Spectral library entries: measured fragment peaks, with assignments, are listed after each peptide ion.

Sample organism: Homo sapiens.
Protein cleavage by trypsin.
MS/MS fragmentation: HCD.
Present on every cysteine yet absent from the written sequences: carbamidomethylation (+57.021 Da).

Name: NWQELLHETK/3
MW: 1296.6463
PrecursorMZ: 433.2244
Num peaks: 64
110.0721 33 imm. H
129.1030 38 y1-H2O
130.0658 69
130.0868 13 y1-NH3
132.0815 10
142.0619 12
147.1134 28 y1
159.0923 41 imm. W
169.0768 16
170.0605 33
187.0882 9
199.0874 38
208.9539 16
210.9512 32
225.0667 25
230.1503 12 y2-H2O
239.0829 16
248.1617 52 y2
251.1512 9 int(LH)
256.1094 25
257.6358 26 y4^2
258.1094 9 int(QE)
263.1404 13
266.0788 8
267.1097 29 int(HE)
273.1358 67 a2
284.1067 12 b2-NH3
301.1305 14 b2
314.1771 19 y5^2
320.9212 9
354.1673 8
359.1942 35 y3-H2O
363.0258 12
368.1581 8 int(HET)
377.2050 22 y3
380.1950 10 int(LHE)
416.2038 8
421.8737 61
426.2367 19 y7-H2O^2
427.5477 20 precursor-NH3^3
435.2422 10 y7^2
444.2087 10
481.2573 13
490.2662 60 y8-H2O^2
490.7599 100 y8-NH3^2
496.2576 9 y4-H2O
499.2701 13 y8^2
508.7298 11
512.2615 23
514.2647 73 y4
524.1820 15
559.2606 8
567.7777 10
568.2665 9
583.7994 9 y9-NH3^2
597.3027 32
604.3153 14
627.3481 34 y5
637.2657 11
733.3571 10
740.4271 20 y6
750.3532 8
869.4727 19 y7
1064.5447 9
How sure: 99%